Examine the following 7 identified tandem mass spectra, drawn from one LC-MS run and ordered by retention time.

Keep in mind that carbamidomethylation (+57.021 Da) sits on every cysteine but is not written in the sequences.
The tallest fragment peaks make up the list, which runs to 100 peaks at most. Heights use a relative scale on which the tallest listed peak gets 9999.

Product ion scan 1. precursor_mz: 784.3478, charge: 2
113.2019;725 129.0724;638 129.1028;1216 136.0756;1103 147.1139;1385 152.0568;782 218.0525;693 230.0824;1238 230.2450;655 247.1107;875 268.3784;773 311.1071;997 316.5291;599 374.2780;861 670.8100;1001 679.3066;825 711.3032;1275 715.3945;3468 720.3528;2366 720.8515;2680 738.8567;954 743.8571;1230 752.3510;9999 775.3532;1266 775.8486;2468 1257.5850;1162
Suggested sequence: YM[Oxidation]GM[Oxidation]SNHPEDKVK
Assignment confidence: 0.90
Monoisotopic mass: 1566.6807 Da | Intensity explained: 63% | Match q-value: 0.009 | Observed mass: 1566.681 Da
Fragment annotation: 129.1028: y1-H2O, 136.0756: immonium Y, 147.1139: y1, 247.1107: b2-CH4SO, 311.1071: b2, 374.2780: y3, 711.3032: b12(2+), 715.3945: y6, 752.3510: precursor-CH4SO(2+), 775.3532: precursor-H2O(2+), 775.8486: precursor-NH3(2+), 1257.5850: y11

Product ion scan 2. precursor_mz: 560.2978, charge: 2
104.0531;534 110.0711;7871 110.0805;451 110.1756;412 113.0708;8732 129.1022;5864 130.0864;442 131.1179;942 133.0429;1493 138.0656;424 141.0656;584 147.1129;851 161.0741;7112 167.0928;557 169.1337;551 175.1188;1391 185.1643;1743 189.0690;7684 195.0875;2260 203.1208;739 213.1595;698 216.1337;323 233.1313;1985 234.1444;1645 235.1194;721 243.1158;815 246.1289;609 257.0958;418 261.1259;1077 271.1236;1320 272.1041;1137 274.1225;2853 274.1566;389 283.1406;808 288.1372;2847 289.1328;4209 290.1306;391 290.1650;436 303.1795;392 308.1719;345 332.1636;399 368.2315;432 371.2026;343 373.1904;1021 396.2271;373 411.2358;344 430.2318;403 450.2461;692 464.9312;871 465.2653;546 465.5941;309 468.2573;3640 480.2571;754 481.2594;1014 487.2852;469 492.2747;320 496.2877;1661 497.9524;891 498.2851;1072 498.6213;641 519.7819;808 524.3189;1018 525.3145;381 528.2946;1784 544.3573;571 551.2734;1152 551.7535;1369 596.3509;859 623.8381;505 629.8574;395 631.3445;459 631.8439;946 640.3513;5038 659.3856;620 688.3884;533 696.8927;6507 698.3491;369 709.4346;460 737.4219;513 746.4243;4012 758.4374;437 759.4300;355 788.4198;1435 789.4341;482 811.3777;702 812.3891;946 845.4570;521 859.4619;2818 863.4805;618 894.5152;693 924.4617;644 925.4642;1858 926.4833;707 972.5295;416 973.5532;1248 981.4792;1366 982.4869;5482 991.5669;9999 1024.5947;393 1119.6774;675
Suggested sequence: M[Oxidation]LAEDLKQR
Assignment confidence: 0.90
Monoisotopic mass: 1118.5754 Da | Intensity explained: 10% | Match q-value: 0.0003 | Observed mass: 1118.581 Da
Fragment annotation: 104.0531: immonium M, 175.1188: y1, 233.1313: a2, 243.1158: b2-H2O, 261.1259: b2, 303.1795: y2, 332.1636: b3, 430.2318: y7(2+), 528.2946: precursor-CH4SO(2+), 544.3573: y4, 659.3856: y5, 788.4198: y6, 859.4619: y7, 972.5295: y8
Likely also present: GMVLCKPGQIKPHSK [z=3] - 147.1129: y1, 189.0690: b2, 234.1444: y2, 288.1372: b3, 371.2026: y3, 468.2573: y4, 596.3509: y5, 709.4346: y6, 894.5152: y8, 991.5669: y9

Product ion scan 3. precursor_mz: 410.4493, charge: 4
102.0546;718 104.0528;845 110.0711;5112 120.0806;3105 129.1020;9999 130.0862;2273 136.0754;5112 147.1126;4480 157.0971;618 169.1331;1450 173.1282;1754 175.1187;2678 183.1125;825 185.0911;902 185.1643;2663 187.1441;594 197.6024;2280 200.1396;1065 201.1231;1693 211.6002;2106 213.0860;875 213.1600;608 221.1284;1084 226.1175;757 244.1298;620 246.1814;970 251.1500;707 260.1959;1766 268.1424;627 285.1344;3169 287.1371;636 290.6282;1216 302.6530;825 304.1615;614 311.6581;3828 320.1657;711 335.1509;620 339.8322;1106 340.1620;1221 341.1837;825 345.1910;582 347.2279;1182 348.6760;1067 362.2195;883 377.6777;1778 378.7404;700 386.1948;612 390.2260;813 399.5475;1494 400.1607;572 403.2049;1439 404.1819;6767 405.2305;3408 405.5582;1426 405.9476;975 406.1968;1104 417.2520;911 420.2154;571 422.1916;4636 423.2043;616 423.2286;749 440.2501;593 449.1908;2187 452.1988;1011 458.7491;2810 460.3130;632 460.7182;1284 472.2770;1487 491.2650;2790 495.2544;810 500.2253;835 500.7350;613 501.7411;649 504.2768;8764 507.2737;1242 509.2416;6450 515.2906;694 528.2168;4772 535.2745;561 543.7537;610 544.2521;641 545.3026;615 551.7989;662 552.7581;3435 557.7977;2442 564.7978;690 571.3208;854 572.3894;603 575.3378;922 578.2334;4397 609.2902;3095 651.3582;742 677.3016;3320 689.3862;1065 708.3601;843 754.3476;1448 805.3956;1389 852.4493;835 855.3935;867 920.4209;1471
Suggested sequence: HFHISPDKVENCR
Assignment confidence: 0.99
Monoisotopic mass: 1637.7733 Da | Intensity explained: 41% | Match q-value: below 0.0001 | Observed mass: 1637.768 Da
Fragment annotation: 102.0546: immonium E, 110.0711: immonium H, 120.0806: immonium F, 175.1187: y1, 211.6002: b3(2+), 268.1424: b4(2+), 285.1344: b2, 302.6530: b5-H2O(2+), 311.6581: b5(2+), 335.1509: y2, 339.8322: y8(3+), 341.1837: PDK internal, 403.2049: y6(2+), 404.1819: b3-H2O, 405.9476: precursor-H2O(4+), 406.1968: precursor-NH3(4+), 422.1916: b3, 440.2501: PDKV internal, 449.1908: y3, 452.1988: y7-NH3(2+), 460.7182: y7(2+), 500.7350: y8-NH3(2+), 509.2416: y8(2+), 535.2745: b4, 543.7537: y9-H2O(2+), 544.2521: y9-NH3(2+), 552.7581: y9(2+), 578.2334: y4, 609.2902: y10(2+), 677.3016: y5, 805.3956: y6, 920.4209: y7

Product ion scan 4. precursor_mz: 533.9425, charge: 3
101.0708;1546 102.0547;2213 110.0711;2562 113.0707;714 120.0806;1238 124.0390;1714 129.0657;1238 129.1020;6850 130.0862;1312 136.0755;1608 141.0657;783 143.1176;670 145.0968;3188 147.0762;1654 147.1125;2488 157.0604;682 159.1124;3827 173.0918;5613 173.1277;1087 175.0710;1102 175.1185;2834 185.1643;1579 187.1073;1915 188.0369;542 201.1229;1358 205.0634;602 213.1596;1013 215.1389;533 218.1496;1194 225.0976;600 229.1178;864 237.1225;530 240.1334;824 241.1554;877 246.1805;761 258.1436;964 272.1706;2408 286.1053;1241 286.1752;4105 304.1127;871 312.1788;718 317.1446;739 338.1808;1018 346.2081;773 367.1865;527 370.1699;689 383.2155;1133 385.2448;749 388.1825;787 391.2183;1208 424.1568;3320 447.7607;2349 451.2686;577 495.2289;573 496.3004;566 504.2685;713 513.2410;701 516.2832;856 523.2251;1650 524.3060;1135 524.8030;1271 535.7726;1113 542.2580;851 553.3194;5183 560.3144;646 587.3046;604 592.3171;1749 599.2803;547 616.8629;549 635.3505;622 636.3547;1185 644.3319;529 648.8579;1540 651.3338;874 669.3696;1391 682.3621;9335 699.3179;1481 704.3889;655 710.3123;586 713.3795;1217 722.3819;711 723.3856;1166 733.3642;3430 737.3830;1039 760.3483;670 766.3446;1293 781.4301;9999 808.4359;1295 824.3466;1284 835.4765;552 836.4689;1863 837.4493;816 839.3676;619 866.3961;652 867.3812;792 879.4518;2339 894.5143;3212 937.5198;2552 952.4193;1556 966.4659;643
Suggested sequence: SSEILSHIPKGEM[Oxidation]R
Assignment confidence: 0.90
Monoisotopic mass: 1598.8086 Da | Intensity explained: 16% | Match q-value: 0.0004 | Observed mass: 1598.806 Da
Fragment annotation: 102.0547: immonium E, 110.0711: immonium H, 147.0762: a2, 157.0604: b2-H2O, 175.0710: b2, 175.1185: y1, 286.1053: b3-H2O, 304.1127: b3, 367.1865: y6(2+), 535.7726: y9(2+), 560.3144: y10-CH4SO(2+), 592.3171: y10(2+), 648.8579: y11(2+), 669.3696: y6-CH4SO, 713.3795: y12(2+), 733.3642: y6
Likely also present: TAIVEGLAHR [z=2] - 173.0918: b2, 286.1752: b3, 312.1788: y2, 383.2155: y3, 385.2448: b4, 496.3004: y4, 553.3194: y5, 682.3621: y6, 781.4301: y7, 894.5143: y8

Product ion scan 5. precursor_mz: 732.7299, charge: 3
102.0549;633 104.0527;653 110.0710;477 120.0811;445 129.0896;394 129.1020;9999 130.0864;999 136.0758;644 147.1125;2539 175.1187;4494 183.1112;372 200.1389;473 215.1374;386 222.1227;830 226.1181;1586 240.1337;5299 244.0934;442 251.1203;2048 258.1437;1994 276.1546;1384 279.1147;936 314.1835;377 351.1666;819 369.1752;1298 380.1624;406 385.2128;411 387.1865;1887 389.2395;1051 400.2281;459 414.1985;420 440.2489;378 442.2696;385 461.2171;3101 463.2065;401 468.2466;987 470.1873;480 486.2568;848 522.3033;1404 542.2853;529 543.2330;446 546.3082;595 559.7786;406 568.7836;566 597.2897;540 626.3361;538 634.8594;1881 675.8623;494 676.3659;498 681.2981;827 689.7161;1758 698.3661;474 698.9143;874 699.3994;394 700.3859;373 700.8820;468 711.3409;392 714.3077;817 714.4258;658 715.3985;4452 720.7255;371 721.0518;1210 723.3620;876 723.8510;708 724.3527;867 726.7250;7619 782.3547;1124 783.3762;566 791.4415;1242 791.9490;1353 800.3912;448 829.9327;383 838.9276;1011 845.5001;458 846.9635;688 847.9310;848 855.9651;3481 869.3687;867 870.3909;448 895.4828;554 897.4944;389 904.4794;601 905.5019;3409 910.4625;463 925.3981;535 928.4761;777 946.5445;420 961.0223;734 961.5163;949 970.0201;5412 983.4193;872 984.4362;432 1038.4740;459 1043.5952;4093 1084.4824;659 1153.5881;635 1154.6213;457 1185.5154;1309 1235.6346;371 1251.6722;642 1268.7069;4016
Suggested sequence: EKEVENAKPQPTEITIIEK
Assignment confidence: 0.99
Monoisotopic mass: 2195.1685 Da | Intensity explained: 67% | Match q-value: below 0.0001 | Observed mass: 2195.168 Da
Fragment annotation: 102.0549: a1, 129.1020: y1-H2O, 130.0864: y1-NH3, 147.1125: y1, 200.1389: AK internal, 215.1374: IT internal, 226.1181: PQ internal, 240.1337: b2-H2O, 244.0934: EN internal, 258.1437: b2, 276.1546: y2, 314.1835: NAK internal, 369.1752: b3-H2O, 387.1865: b3, 389.2395: y3, 414.1985: VENA internal, 468.2466: b4-H2O, 486.2568: b4, 522.3033: y9(2+), 542.2853: PTEIT internal, 568.7836: b10-NH3(2+), 597.2897: b5-H2O, 626.3361: y11-NH3(2+), 634.8594: y11(2+), 689.7161: y18(3+), 698.9143: y12(2+), 711.3409: b6-H2O, 726.7250: precursor-H2O(3+), 782.3547: b7-H2O, 791.4415: y14(2+), 791.9490: y14(2+) isotope, 800.3912: b7, 838.9276: b15-H2O(2+), 845.5001: y7, 846.9635: y15-H2O(2+), 847.9310: b15(2+), 855.9651: y15(2+), 895.4828: b16-H2O(2+), 904.4794: b16(2+), 905.5019: y16(2+), 910.4625: b8-H2O, 928.4761: b8, 946.5445: y8, 961.0223: b17(2+), 961.5163: y17-NH3(2+), 970.0201: y17(2+), 1043.5952: y9, 1153.5881: b10, 1154.6213: y10-NH3, 1251.6722: y11-NH3, 1268.7069: y11

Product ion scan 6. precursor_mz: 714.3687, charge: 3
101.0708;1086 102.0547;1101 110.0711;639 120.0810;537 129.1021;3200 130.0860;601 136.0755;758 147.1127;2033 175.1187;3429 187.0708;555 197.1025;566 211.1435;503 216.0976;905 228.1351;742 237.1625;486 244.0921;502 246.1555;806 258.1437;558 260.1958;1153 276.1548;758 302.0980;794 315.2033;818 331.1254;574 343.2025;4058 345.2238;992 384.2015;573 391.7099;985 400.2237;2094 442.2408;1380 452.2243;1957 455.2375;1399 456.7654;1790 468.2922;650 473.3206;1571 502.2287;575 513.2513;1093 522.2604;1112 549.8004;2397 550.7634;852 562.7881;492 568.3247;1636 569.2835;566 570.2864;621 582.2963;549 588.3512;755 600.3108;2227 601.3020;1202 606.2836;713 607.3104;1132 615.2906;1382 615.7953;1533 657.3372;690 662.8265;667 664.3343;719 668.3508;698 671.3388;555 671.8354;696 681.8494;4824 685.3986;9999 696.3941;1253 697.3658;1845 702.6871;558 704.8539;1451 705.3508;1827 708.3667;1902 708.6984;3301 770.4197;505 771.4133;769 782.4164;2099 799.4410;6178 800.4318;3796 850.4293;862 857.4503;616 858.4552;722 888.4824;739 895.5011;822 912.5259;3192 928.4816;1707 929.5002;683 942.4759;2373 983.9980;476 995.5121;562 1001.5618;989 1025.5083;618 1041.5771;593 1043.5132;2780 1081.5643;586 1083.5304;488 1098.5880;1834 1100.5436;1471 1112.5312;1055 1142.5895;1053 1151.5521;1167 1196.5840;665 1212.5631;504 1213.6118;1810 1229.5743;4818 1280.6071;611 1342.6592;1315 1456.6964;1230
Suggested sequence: GRLDGTLSQDGELNPDKVAR
Assignment confidence: 0.99
Monoisotopic mass: 2140.0873 Da | Intensity explained: 66% | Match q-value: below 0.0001 | Observed mass: 2140.084 Da
Fragment annotation: 101.0708: immonium Q, 102.0547: immonium E, 175.1187: y1, 187.0708: GE internal, 197.1025: b2-NH3, 216.0976: SQ internal, 228.1351: LN internal, 237.1625: y4(2+), 244.0921: QD internal, 246.1555: y2, 302.0980: DGE internal, 331.1254: SQD internal, 343.2025: y6(2+), 345.2238: y3, 391.7099: b8-H2O(2+), 400.2237: y7(2+), 442.2408: b4, 456.7654: y8(2+), 473.3206: y4, 513.2513: b10-H2O(2+), 522.2604: b10(2+), 549.8004: y10(2+), 550.7634: b11(2+), 582.2963: b6-H2O, 588.3512: y5, 600.3108: b6, 606.2836: b12-H2O(2+), 607.3104: y11(2+), 615.2906: b12(2+), 615.7953: b12(2+) isotope, 662.8265: b13-H2O(2+), 671.3388: y12(2+), 671.8354: b13(2+), 685.3986: y6, 708.3667: precursor-H2O(3+), 708.6984: precursor-NH3(3+), 782.4164: b8-H2O, 799.4410: y7, 800.4318: b8, 850.4293: y16(2+), 895.5011: y8-NH3, 912.5259: y8, 928.4816: b9, 983.9980: b19(2+), 1025.5083: b10-H2O, 1041.5771: y9, 1043.5132: b10, 1081.5643: y10-NH3, 1098.5880: y10, 1100.5436: b11, 1196.5840: y11-NH3, 1212.5631: b12-NH3, 1213.6118: y11, 1229.5743: b12, 1342.6592: b13, 1456.6964: b14
Likely also present: VGGAFHSPLMNPAK [z=2] - 147.1127: y1, 315.2033: y3, 569.2835: b6, 770.4197: y7, 857.4503: y8

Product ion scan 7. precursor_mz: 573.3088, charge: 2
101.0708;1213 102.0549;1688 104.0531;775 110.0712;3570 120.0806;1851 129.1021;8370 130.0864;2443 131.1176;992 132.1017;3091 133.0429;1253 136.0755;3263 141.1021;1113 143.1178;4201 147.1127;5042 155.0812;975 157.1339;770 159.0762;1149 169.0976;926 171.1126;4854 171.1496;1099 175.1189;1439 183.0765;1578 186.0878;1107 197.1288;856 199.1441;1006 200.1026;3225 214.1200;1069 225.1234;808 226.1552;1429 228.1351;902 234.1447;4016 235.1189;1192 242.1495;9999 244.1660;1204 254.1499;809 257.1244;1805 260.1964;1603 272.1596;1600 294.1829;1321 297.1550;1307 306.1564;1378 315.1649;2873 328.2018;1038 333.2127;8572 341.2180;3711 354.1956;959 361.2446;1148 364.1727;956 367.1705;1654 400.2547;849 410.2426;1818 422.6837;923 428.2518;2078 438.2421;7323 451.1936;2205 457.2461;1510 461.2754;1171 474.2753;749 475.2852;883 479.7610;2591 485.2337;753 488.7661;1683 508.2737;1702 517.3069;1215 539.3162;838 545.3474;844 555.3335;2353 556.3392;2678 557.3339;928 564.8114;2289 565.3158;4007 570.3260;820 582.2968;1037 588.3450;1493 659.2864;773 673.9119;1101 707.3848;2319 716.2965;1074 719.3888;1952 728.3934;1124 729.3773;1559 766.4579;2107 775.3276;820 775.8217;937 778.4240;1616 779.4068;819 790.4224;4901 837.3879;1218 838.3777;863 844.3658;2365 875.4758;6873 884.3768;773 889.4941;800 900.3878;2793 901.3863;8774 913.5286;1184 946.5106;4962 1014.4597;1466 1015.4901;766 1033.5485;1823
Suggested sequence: AQGVAMAAALSR
Assignment confidence: 0.90
Monoisotopic mass: 1144.6023 Da | Intensity explained: 12% | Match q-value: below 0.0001 | Source protein: Crossover junction endodeoxyribonuclease RuvC (ruvC, A0A139L0F9) | Protein positions: 91-102 | Observed mass: 1144.603 Da
Fragment annotation: 101.0708: immonium Q, 104.0531: immonium M, 175.1189: y1, 183.0765: b2-NH3, 200.1026: b2, 257.1244: b3, 517.3069: y5, 588.3450: y6, 719.3888: y7, 790.4224: y8, 889.4941: y9, 946.5106: y10

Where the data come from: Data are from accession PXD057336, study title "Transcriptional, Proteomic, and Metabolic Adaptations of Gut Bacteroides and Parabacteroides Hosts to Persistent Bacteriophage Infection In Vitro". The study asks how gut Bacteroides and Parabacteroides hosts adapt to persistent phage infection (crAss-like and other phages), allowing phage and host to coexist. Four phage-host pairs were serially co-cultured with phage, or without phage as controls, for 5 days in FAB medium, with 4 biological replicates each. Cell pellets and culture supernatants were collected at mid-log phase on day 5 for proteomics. The digesting enzyme was trypsin. Spectra were acquired by HCD fragmentation; the instrument was Orbitrap Exploris 480.